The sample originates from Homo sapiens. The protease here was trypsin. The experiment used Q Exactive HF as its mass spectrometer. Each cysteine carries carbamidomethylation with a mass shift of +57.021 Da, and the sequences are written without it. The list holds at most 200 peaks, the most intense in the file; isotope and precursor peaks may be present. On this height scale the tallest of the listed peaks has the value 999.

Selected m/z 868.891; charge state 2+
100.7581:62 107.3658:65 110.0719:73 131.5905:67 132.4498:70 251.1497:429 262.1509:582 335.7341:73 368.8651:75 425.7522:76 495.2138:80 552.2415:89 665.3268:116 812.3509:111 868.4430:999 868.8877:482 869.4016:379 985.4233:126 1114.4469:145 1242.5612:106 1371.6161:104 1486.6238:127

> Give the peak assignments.
262.1509 [y2 +SR]; 985.4233 [y9]; 1114.4469 [y10 +E]; 1242.5612 [y11 +K]; 1371.6161 [y12 +E]; 1486.6238 [y13 +D]; 812.3509 [y14^2 +H]; 251.1497 [b2 +LH]; 495.2138 [b4 +DE]; 868.8877 [p^2]; 110.0719 [imm. H]

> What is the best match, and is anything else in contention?
* LHDEKEETAGSYDSR (99%)